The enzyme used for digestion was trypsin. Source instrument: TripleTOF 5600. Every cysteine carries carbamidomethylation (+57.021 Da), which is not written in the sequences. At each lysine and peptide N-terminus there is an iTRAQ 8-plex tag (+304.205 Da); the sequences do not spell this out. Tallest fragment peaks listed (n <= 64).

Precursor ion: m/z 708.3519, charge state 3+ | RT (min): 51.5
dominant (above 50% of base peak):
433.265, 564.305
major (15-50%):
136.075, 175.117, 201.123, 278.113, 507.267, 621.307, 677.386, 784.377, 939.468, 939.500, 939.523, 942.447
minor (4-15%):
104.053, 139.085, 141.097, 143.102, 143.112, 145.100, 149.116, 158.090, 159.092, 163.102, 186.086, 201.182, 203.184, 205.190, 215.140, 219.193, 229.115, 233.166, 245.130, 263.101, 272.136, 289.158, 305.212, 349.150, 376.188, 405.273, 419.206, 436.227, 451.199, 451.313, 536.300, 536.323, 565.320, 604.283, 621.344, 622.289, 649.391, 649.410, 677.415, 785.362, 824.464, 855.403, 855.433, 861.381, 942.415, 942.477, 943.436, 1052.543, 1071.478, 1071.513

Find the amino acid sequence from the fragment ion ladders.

Precursor (3+) at m/z 708.3519: neutral mass 2122.034 Da.

Starting from water plus a proton (19.018), the y series reads from the C-terminus:
y1 175.117: +156.099 = R
y2 289.158: +114.041 = N
y3 436.227: +147.069 = F
y4 507.267: +71.040 = A
y5 621.307: +114.040 = N
y6 784.377: +163.070 = Y
y7 855.403: +71.026 = A
y8 942.447: +87.044 = S
y9 1071.478: +129.031 = E
Spacing between the final y ion and MH+: 1051.56 = a gap (residues unknown)

b series, N-terminal end first, starting from the mass of a proton (1.007):
b1 433.265: +432.258 = Q with the terminal +304.21
b2 564.305: +131.040 = M
b3 677.386: +113.081 = L/I
b4 824.464: +147.078 = F
b5 939.500: +115.036 = D

b 939.500 plus y 1071.478 differs from the neutral mass plus two protons by 113.07 = L/I

Peptide matched to the spectrum: QMLFDLESAYNAFNR, computed mass 2122.046 Da. The steps do not tell L from I, so the letters chosen there are not shown by the ladders.

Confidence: high, 99%
Peak assignments:
- y1 +R, 175.117
- y2 +N, 289.158
- y3 +F, 436.227
- y4 +A, 507.267
- y5 +N, 621.307
- y6 +Y, 784.377
- y7 +A, 855.403
- y8 +S, 942.447
- y9 +E, 1071.478
- b1 +Q, 433.265
- b2 +M, 564.305
- b3 +L, 677.386
- b4 +F, 824.464
- b5 +D, 939.500
- y1-NH3, 158.090
- y2-NH3, 272.136
- y3-NH3, 419.206
- y5-NH3, 604.283
- a1, 405.273
- a2, 536.323
- a3, 649.410
- int. NA, 186.086
- int. DL-CO, 201.123
- int. DL, 229.115
- int. ML, 245.130
- int. FD, 263.101
- int. YN, 278.113
- int. AYN, 349.150
- Imm-M, 104.053
- Imm-Y, 136.075
- tag ion, 305.212